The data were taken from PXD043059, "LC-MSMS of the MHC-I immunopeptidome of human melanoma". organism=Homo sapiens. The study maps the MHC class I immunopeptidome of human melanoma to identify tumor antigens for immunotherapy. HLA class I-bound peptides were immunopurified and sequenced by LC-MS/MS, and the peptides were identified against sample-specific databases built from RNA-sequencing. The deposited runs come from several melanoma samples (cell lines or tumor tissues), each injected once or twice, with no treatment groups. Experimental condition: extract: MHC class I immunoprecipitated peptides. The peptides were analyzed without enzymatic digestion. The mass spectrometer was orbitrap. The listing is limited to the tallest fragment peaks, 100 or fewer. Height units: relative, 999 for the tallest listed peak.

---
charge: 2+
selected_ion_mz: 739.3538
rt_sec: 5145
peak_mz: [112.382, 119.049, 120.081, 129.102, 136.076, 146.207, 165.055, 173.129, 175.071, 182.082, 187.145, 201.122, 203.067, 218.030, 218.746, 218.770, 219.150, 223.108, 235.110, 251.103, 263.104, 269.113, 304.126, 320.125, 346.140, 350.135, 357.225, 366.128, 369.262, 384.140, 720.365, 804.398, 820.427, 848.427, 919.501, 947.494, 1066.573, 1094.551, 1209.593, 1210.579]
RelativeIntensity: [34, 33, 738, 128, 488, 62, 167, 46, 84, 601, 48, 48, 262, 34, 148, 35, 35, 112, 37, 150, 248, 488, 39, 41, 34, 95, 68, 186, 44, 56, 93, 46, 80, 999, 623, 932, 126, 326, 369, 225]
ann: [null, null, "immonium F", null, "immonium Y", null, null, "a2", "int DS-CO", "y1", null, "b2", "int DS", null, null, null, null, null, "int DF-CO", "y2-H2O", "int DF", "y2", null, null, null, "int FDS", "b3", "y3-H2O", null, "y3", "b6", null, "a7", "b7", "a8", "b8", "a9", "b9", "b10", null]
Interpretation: TVRDFTQVFDSY (prob. 99%)
Mods: none; Chemical formula: C67H96N16O22; Precursor error: +3.1 ppm; Backbone bonds with an ion: 8 of 11; Protein's organism: Homo sapiens; Precursor neutral mass: 1476.693 Da; Residues whose order the peaks leave open: T1-V2, D4-T6